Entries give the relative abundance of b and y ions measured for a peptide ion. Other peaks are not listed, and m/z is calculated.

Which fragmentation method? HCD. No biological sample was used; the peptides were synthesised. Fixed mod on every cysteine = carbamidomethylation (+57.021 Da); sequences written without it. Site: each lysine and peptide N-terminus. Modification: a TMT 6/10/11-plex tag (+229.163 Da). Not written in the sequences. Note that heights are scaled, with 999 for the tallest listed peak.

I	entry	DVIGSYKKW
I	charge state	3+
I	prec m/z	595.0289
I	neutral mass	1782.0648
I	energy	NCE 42
|mz|Height|Annotation|
|:-:|:-:|:-:|
|345.197|999|b1|
|444.266|629|b2|
|460.310|30|y3^2|
|541.842|50|y4^2|
|557.350|300|b3|
|562.355|260|y2|
|585.358|50|y5^2|
|611.366|110|b7^2|
|613.869|190|y6^2|
|614.371|300|b4|
|670.411|150|y7^2|
|701.403|200|b5|
|719.945|180|y8^2|
|864.466|110|b6|
|919.613|40|y3|
|1169.708|20|y5|
|1226.730|100|y6|
|1339.814|20|y7|

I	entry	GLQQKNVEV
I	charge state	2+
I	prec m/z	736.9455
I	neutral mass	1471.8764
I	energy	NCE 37
|mz|Height|Annotation|
|:-:|:-:|:-:|
|287.192|230|b1|
|400.276|230|b2|
|507.329|300|b5^2|
|528.334|250|b3|
|564.351|999|b6^2|
|613.885|589|b7^2|
|656.393|290|b4|
|678.406|889|b8^2|
|817.498|180|y5|
|945.557|70|y6|
|1073.615|130|y7|
|1186.699|60|y8|

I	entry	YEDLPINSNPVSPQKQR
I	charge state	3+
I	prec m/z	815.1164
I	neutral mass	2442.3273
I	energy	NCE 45
|mz|Height|Annotation|
|:-:|:-:|:-:|
|175.119|120|y1|
|303.178|20|y2|
|393.234|90|b1|
|443.277|20|y5^2|
|486.793|10|y6^2|
|522.276|100|b2|
|584.854|20|y8^2|
|637.303|999|b3|
|750.387|490|b4|
|788.494|10|y4|
|847.440|70|b5|
|885.547|100|y5|
|960.524|60|b6|
|961.536|30|y15^2|
|972.579|90|y6|
|1071.647|30|y7|
|1074.567|20|b7|
|1168.700|110|y8|
|1275.642|10|b9|
|1282.743|10|y9|
|1369.775|10|y10|
|1483.818|10|y11|

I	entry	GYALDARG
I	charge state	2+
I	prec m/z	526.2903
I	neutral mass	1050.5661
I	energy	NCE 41
|mz|Height|Annotation|
|:-:|:-:|:-:|
|232.140|40|y2|
|287.192|100|b1|
|303.178|999|y3|
|418.204|30|y4|
|450.255|220|b2|
|488.774|10|b7^2|
|521.292|380|b3|
|531.289|20|y5|
|602.326|40|y6|
|634.376|160|b4|
|749.403|659|b5|
|765.389|30|y7|
|820.440|40|b6|

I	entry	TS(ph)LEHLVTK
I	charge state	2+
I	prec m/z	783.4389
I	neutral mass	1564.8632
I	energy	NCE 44
|mz|Height|Annotation|
|:-:|:-:|:-:|
|331.218|420|b1|
|376.276|819|y1|
|413.771|50|y5^2|
|477.323|999|y2|
|498.216|30|b2|
|576.392|839|y3|
|689.476|430|y4|
|826.535|190|y5|
|955.577|60|y6|

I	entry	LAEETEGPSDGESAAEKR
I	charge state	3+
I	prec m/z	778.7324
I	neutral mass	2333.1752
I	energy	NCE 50
|mz|Height|Annotation|
|:-:|:-:|:-:|
|175.119|639|y1|
|266.692|130|y2^2|
|343.254|999|b1|
|366.732|10|y4^2|
|402.250|10|y5^2|
|414.291|739|b2|
|445.766|50|y6^2|
|532.377|180|y2|
|538.799|50|y8^2|
|543.334|779|b3|
|661.419|20|y3|
|672.377|500|b4|
|732.457|30|y4|
|773.424|150|b5|
|803.494|20|y5|
|890.526|50|y6|
|902.467|130|b6|
|959.488|60|b7|
|1076.590|70|y8|
|1258.600|10|b10|
|1278.649|20|y10|

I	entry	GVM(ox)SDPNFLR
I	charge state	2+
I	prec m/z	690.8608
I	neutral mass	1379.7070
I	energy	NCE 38
|mz|Height|Annotation|
|:-:|:-:|:-:|
|175.119|160|y1|
|287.192|70|b1|
|288.203|20|y2|
|386.260|80|b2|
|435.271|20|y3|
|533.295|20|b3|
|646.367|999|y5|
|735.354|90|b5|
|761.394|20|y6|
|946.450|10|b7|

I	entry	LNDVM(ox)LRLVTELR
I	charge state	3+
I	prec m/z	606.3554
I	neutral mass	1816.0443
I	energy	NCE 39
|mz|Height|Annotation|
|:-:|:-:|:-:|
|175.119|423|y1|
|288.203|999|y2|
|343.254|96|b1|
|417.246|38|y3|
|457.297|77|b2|
|500.319|96|y8^2|
|518.293|115|y4|
|572.324|730|b3|
|573.837|19|y9^2|
|617.362|135|y5|
|623.371|115|y10^2|
|650.386|19|b9^2|
|671.393|154|b4|
|700.910|38|b10^2|
|730.446|154|y6|
|765.432|173|b11^2|
|818.428|38|b5|
|821.974|38|b12^2|